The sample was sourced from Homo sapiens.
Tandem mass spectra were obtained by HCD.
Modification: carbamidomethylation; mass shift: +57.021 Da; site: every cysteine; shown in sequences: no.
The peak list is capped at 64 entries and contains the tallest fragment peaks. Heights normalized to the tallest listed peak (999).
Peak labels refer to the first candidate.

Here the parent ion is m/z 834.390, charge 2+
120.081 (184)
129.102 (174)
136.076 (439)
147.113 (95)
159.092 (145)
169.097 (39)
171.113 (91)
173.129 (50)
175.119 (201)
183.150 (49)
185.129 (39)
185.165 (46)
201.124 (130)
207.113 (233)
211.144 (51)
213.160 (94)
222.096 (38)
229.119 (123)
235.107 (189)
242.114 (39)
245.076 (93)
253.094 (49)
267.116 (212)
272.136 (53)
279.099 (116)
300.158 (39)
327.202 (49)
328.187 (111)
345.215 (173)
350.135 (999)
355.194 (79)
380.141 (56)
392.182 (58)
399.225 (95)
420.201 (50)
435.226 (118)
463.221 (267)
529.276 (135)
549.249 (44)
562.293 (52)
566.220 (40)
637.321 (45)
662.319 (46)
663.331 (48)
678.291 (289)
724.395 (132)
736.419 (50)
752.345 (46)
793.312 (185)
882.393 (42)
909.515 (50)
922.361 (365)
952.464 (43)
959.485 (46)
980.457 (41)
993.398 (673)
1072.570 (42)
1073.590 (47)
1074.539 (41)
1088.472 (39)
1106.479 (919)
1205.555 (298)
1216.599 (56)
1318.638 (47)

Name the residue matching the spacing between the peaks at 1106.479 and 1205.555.
The separation is 99.076, consistent with valine (V) at residue mass 99.068.

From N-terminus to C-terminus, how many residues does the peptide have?
Residue count: 14.

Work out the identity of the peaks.
175.12 is y1, 420.20 is y3, 549.25 is y4, 678.29 is y5, 793.31 is y6, 922.36 is y7, 993.40 is y8, 1106.48 is y9, 1205.56 is y10, 1318.64 is y11, 235.11 is b2, 350.14 is b3, 463.22 is b4, 562.29 is b5, 272.14 is y2-NH3, 1088.47 is y9-H2O, 207.11 is a2, 435.23 is a4, 185.13 is internal-LA, 185.17 is internal-LV-CO, 201.12 is internal-DL-CO, 213.16 is internal-LV, 229.12 is internal-DL, 245.08 is internal-ED, 279.10 is internal-YD, 328.19 is internal-DLV, 392.18 is internal-YDL, 136.08 is Imm-Y

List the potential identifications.
AYDLVLAEDEEMNR (90%)

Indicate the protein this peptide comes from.
Guanine nucleotide-binding protein G(i) subunit alpha-2 (GNAI2, P04899), residues 230 to 243.